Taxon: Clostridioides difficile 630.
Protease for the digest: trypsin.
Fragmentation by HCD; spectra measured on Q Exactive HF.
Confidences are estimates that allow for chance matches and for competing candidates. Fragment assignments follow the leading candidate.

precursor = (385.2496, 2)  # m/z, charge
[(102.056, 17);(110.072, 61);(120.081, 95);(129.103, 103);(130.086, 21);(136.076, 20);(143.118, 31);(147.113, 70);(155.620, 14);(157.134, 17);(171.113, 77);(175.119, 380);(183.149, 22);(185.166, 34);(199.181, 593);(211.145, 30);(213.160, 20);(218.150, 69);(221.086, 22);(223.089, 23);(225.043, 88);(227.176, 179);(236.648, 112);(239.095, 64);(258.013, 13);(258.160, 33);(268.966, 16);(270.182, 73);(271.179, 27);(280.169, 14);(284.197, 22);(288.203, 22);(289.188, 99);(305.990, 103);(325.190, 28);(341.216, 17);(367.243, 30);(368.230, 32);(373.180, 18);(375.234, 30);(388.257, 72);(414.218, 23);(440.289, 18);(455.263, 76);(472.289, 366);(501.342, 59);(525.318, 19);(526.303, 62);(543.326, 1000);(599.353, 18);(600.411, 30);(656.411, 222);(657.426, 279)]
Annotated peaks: 175.119 [y1 +R] | 288.203 [y2 +L] | 375.234 [y3 +S] | 472.289 [y4 +P] | 236.648 [y4(2+)] | 543.326 [y5 +A] | 656.411 [y6 +I] | 227.176 [b2 +II] | 271.179 [y2-NH3] | 455.263 [y4-NH3] | 525.318 [y5-H2O] | 526.303 [y5-NH3] | 199.181 [a2]
Top hit: IIAPSLR (prob. 99%)
Matched intensity: 62% | Protein: Transcriptional regulator, GntR family (CD630_22850, Q185F5) | Position in protein: 308-314 | Order not fixed by the main ion series: none